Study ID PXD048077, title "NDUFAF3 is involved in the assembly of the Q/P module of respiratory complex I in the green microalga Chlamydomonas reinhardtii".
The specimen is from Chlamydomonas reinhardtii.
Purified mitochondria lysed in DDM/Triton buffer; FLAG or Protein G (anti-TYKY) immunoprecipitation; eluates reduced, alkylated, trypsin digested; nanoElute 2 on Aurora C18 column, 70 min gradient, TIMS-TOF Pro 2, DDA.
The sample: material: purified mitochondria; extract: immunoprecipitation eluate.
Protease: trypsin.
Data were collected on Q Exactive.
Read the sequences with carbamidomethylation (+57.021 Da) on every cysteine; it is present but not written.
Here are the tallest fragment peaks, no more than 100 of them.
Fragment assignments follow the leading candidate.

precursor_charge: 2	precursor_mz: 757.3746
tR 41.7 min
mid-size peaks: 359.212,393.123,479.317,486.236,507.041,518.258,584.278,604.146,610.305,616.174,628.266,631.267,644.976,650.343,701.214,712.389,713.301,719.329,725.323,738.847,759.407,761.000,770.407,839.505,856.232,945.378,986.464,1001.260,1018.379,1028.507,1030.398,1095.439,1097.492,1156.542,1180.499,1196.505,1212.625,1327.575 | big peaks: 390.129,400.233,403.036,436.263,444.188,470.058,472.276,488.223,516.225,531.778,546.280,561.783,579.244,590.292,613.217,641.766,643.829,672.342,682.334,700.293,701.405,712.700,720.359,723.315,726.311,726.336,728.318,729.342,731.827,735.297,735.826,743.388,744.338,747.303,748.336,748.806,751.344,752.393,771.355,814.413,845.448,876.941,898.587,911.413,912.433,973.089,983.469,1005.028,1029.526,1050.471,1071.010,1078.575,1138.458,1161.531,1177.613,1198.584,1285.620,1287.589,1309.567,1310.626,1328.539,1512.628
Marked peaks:
y3 +PQR	400.233
y6 +SNA	672.342
y7 +A	743.388
y8 +A	814.413
y10 +DV	1028.507
y12 +AL	1212.625
b4	486.236
b7 +DVA	771.355
y13-NH3	1310.626
b9-H2O	911.413
b11-NH3	1097.492
What it could be:
- WDALDVAASNAPQR, 0.90
Molecular formula: C65H100N20O22; Mass error: +1.7 ppm; Matched intensity: 14%; Source protein: Uncharacterized protein (CHLRE_06g254600v5, A0A2K3DM91); Residues: 211-224; Species: Chlamydomonas reinhardtii; Precursor neutral mass: 1512.735 Da